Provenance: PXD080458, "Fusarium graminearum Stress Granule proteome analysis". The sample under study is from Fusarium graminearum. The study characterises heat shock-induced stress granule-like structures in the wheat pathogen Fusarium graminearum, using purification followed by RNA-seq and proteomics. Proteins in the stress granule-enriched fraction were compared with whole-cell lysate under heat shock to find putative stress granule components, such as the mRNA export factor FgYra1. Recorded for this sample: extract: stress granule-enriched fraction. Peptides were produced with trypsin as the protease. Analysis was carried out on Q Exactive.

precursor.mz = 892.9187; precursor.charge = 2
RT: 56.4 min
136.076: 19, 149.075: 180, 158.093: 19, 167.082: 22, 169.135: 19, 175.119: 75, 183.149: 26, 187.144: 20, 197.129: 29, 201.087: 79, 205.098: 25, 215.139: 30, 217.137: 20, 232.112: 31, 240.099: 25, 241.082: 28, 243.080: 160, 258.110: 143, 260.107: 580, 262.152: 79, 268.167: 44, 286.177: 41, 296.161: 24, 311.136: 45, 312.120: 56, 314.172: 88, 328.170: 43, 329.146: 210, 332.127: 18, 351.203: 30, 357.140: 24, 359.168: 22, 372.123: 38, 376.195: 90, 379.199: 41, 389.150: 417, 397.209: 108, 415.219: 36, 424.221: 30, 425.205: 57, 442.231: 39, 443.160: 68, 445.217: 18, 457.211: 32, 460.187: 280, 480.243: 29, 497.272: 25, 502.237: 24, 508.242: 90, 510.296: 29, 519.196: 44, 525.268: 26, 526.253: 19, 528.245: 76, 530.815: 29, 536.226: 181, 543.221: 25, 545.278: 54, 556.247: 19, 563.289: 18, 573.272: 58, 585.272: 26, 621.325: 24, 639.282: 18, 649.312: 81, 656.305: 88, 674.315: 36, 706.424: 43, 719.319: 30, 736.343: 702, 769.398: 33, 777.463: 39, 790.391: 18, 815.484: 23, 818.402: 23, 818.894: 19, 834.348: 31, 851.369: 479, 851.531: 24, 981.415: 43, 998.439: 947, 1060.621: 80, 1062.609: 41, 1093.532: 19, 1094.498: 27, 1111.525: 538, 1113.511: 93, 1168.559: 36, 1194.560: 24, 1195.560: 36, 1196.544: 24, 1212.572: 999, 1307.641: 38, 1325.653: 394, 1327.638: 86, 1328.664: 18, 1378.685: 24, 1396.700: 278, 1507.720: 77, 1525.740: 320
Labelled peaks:
1212.572: y10
998.439: y8
736.343: y6
260.107: b2
1111.525: y9
851.369: y7
389.150: b3
1325.653: y11
1525.740: y13
460.187: b4
1396.700: y12
329.146: QEA internal
536.226: y4
243.080: b2-17
258.110: QE internal
376.195: y3
656.305: b6-18
314.172: EAL internal
649.312: y5
262.152: y2
201.087: EA internal
1507.720: y13-18
175.119: y1
443.160: b4-17
573.272: b5
545.278: a5
311.136: QEA-18 internal
268.167: ALT-18 internal
519.196: y4-17
981.415: y8-17
286.177: ALT internal
442.231: QEAL internal
1307.641: y11-18
372.123: b3-17
415.219: EALT internal
674.315: b6
769.398: b7-18
834.348: y7-17
232.112: a2
215.139: LT internal
719.319: y6-17
197.129: LT-18 internal
1094.498: y9-17
240.099: QE-18 internal
1378.685: y12-18
1194.560: y10-18
296.161: EAL-18 internal
818.402: y14-18^2+
359.168: y3-17
187.144: LT-28 internal
556.247: b5-17
818.894: y14-17^2+
158.093: y1-17
Proposed sequence: MQEALTLFDSIC[Carbamidomethyl]NSR, probability 0.99
Elemental formula: C74H121N21O26S2; Calculated monoisotopic mass: 1783.8233 Da; Precursor mass error: -0.3 ppm; Share of listed intensity explained: 82%; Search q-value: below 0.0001; Source protein: Uncharacterized protein (FUG_LOCUS407374, A0A2H3HBK8); Protein positions: 243-257; Organism: Gibberella zeae; Observed mass: 1783.823 Da; Stretches of unproven order: M1-Q2